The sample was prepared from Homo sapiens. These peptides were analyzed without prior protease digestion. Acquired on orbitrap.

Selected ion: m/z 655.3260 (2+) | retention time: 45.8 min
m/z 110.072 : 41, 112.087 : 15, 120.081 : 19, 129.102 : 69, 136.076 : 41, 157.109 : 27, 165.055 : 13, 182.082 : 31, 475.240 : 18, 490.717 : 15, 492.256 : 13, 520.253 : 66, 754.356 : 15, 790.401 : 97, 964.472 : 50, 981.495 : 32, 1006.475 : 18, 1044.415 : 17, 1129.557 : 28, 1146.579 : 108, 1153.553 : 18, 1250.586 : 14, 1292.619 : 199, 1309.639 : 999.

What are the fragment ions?
1309.639 p
790.401 y6
520.253 b4
964.472 b8-NH3
136.076 imm. Y
110.072 imm. H
981.495 b8
182.082 y1
120.081 imm. F
1153.553 y9
1006.475 y8
112.087 imm. R-NH3
492.256 a4

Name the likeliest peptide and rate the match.
RFSEPHARFY
Confidence: near certain, 99%
Next best: nothing close

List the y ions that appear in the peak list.
y1, y6, y8 and y9.

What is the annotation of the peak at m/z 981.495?
The ion b8 gives the peak at m/z 981.495; it corresponds to the first 8 residues (RFSEPHAR), charge 1+.